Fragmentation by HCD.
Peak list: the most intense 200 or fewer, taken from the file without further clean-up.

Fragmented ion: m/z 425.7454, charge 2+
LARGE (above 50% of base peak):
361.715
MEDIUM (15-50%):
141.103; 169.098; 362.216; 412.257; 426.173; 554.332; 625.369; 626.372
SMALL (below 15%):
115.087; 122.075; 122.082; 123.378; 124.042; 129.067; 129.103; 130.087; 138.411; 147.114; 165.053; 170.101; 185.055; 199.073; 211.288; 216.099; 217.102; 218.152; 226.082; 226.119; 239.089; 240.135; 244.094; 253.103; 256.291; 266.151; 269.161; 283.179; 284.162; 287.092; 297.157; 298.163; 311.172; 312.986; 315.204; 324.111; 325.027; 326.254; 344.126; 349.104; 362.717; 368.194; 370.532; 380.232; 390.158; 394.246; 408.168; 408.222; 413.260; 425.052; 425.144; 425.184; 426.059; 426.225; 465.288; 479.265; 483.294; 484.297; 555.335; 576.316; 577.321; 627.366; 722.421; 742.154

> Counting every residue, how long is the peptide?
Number of residues: 10.

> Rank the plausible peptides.
GAPAAAPPAK
Assignment confidence: 0.99

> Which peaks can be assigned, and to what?
- y1 +K, 147.114
- y2 +A, 218.152
- y3 +P, 315.204
- y4 +P, 412.257
- y5 +A, 483.294
- y6 +A, 554.332
- y7 +A, 625.369
- y8 +P, 722.421
- y8++, 361.715
- b2 +GA, 129.067
- b3 +P, 226.119
- b4 +A, 297.157
- b5 +A, 368.194
- y1-H2O, 129.103
- y1-NH3, 130.087
- y4-H2O, 394.246
- a4, 269.161
- int AP-CO, 141.103
- int AP, 169.098
- int APA, 240.135
- int APP, 266.151
- int APAA, 311.172
- int AP isotope, 170.101
- b4 isotope, 298.163
- y8++ isotope, 362.216
- y8++ 2nd isotope, 362.717
- y4 isotope, 413.260
- y5 isotope, 484.297
- y6 isotope, 555.335
- y7 isotope, 626.372

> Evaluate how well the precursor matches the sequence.
With a calculated m/z of 425.7427, the error comes to +6.3 ppm.

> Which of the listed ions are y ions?
y1, y2, y3, y4, y5, y6, y7 and y8.

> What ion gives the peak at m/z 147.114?
m/z 147.114 is due to y1, that is, the last residue (K), charge 1+.